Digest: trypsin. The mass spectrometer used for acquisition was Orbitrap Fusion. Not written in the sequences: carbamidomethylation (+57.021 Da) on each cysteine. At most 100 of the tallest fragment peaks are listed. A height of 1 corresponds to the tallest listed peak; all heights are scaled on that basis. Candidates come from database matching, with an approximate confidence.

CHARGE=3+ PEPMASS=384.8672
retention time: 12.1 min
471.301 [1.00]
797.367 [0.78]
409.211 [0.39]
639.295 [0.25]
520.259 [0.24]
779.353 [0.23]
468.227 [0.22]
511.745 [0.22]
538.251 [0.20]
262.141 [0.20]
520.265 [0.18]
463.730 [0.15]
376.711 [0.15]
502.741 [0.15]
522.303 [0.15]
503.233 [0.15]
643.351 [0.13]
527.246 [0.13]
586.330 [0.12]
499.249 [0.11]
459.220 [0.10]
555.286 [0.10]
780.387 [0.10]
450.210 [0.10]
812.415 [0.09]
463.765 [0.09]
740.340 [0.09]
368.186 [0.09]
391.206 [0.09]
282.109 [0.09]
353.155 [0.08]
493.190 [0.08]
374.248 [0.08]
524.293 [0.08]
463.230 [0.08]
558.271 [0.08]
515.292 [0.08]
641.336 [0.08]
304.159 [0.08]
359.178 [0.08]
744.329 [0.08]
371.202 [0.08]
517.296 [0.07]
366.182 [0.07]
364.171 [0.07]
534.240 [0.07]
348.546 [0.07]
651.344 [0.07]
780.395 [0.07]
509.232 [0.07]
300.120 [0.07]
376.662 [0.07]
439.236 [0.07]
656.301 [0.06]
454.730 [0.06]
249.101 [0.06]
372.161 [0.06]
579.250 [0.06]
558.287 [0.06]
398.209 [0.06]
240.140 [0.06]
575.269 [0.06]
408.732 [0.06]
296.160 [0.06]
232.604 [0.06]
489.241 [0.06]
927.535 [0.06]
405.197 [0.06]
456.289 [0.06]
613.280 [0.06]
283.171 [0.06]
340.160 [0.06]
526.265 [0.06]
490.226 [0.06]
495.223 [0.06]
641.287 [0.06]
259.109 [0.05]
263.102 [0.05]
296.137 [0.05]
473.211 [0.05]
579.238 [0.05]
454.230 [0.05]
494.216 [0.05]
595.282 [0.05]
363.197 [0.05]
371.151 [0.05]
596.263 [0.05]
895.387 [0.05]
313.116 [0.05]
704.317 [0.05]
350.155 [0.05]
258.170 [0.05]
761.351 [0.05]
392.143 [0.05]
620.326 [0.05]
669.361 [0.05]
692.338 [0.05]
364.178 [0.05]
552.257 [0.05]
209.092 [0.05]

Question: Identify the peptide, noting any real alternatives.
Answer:
* INKGTTEFDK | 0.99

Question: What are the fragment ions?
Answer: y2 = 262.141, y3 = 409.211, y4 = 538.251, y5 = 639.295, y6 = 740.340, y7 = 797.367, y8^2 = 463.230, y9^2 = 520.259, y7-H2O = 779.353, y8-H2O^2 = 454.230, y8-NH3^2 = 454.730, y9-NH3^2 = 511.745, b7-NH3^2 = 364.178, b9-NH3^2 = 495.223, int. EFD = 392.143, int. TEFD = 493.190

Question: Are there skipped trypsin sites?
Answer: 1 (after K3).

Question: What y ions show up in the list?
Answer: y2, y3, y4, y5, y6, y7, y8 and y9.